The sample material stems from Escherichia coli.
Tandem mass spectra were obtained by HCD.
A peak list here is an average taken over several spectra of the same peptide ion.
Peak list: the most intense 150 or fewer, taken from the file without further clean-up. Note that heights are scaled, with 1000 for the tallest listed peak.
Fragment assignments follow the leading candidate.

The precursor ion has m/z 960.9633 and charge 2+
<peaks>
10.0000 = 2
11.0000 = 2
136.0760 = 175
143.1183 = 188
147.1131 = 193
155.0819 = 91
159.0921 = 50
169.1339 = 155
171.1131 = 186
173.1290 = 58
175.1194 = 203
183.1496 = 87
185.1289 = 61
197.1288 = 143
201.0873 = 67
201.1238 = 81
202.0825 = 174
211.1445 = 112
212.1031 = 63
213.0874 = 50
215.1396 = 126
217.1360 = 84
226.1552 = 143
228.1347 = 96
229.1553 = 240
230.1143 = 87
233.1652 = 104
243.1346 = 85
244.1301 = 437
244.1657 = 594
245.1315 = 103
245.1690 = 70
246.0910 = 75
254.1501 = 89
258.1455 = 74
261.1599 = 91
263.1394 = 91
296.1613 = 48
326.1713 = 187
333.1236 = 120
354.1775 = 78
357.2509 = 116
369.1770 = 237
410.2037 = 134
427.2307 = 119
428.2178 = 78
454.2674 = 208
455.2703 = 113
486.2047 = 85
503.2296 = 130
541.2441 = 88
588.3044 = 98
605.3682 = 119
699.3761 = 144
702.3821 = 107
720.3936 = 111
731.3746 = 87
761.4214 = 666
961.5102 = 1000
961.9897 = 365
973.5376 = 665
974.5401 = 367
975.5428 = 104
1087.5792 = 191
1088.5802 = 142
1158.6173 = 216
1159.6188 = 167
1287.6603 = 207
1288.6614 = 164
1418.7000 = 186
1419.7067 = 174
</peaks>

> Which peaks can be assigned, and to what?
a2 143.1183, y1 147.1131, b2 171.1131, y2-H2O 226.1552, y2 244.1657, y2 13C 245.1690, internal PGV 254.1501, b3 258.1455, internal SNM 333.1236, b4-H2O 354.1775, y3 357.2509, internal PGVD 369.1770, b5-NH3 486.2047, b5 503.2296, y5 605.3682, y6-H2O 702.3821, y6 720.3936, y9 973.5376, y9 13C 974.5401, y9 13C2 975.5428, y10 1087.5792, y10 13C 1088.5802, y11 1158.6173, y11 13C 1159.6188, y12 1287.6603, y12 13C 1288.6614, y13 1418.7000, y13 13C 1419.7067

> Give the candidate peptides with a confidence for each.
  GLSNMMEANPGVDTFLPK (99%)

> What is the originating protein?
Probable L,D-transpeptidase YbiS (ybiS, P0AAX8), residues 63 to 80.

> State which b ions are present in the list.
b2, b3 and b5.

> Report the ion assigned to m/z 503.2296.
That's b5 at m/z 503.2296, in other words the first 5 residues (GLSNM), charge 1+.